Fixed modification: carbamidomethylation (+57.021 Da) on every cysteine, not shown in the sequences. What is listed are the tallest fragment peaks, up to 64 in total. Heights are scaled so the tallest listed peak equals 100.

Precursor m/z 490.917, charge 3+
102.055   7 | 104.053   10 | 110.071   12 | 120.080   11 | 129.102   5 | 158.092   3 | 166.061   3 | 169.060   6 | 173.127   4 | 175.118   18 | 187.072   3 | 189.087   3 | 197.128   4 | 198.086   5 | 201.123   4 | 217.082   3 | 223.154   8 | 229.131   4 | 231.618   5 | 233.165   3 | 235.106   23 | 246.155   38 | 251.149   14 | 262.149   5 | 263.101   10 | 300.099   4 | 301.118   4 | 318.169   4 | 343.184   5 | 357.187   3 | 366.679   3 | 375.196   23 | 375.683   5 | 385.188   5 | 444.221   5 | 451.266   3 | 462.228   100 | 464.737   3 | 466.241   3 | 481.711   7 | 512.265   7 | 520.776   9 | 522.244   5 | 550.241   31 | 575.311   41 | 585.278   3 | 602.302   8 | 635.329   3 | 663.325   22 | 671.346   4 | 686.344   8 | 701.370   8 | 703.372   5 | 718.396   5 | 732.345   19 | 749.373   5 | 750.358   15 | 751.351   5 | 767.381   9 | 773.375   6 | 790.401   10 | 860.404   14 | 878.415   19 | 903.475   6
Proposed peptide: EGMIHISQLSEAR - 99%
Mods: none
Explained intensity: 72%
Cleavages seen: 10 of 12
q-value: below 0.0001
Observed mass: 1469.729 Da
Interpreted peaks: [(462.23, "y4"), (575.31, "y5"), (246.16, "y2"), (550.24, "b5-H2O"), (375.20, "y3"), (663.33, "b6-H2O"), (878.42, "b8-H2O"), (175.12, "y1"), (750.36, "b7-H2O"), (251.15, "internal IH"), (110.07, "H immonium"), (790.40, "y7"), (104.05, "M immonium"), (520.78, "y9²⁺"), (686.34, "y6-NH3"), (223.15, "internal IH-CO"), (512.27, "y9-NH3²⁺"), (102.06, "a1"), (169.06, "b2-H2O"), (773.38, "y7-NH3"), (231.62, "y4²⁺"), (343.18, "y6-H2O²⁺"), (703.37, "y6"), (375.68, "b7-H2O²⁺"), (444.22, "y4-H2O"), (300.10, "b3-H2O"), (229.13, "y2-NH3"), (201.12, "internal IS"), (671.35, "y12²⁺"), (173.13, "internal IS-CO"), (187.07, "b2"), (189.09, "internal SE-CO"), (451.27, "internal IHIS"), (158.09, "y1-NH3"), (466.24, "internal HISQ"), (357.19, "y3-H2O"), (217.08, "internal SE")]

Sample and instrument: Sample details: organism: Synechococcus; treatment: cyanophage infection. The peptides come from proteins digested with trypsin. Mass spectrometer Q Exactive, fragmentation HCD.